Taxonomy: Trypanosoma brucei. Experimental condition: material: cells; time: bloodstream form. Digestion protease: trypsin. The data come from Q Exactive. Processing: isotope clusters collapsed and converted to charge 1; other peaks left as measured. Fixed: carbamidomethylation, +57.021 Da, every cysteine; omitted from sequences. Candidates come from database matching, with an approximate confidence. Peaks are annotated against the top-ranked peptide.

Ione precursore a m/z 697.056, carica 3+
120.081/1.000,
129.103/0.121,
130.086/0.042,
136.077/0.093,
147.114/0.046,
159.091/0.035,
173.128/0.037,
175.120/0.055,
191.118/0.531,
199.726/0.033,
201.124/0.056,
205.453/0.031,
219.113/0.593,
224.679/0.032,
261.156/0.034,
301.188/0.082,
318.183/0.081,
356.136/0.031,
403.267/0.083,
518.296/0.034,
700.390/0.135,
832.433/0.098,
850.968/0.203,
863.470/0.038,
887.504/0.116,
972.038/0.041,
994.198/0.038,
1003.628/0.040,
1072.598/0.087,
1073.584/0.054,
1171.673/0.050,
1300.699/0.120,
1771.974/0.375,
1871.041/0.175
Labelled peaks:
147.114	y1 +K
403.267	y3 +KQ
518.296	y4 +D
1072.598	y9
1171.673	y10 +V
1300.699	y11 +E
700.390	y12++ +V
850.968	y15++ +TSI
1771.974	y16 +A
1871.041	y17 +V
219.113	b2 +FA
318.183	b3 +V
972.038	b18++
129.103	y1-H2O
130.086	y1-NH3
191.118	a2
173.128	SI-CO internal
201.124	SI internal
120.081	immonium F
Interpretation: FAVATSIVEVAEQLLDKQK (confidence 99%)
Calculated monoisotopic mass: 2088.1467 Da; Cleavages seen: 10 of 18; Organism: Trypanosoma brucei; Stretches of unproven order: F1-A2, T5-I7, A11-L15, K17-Q18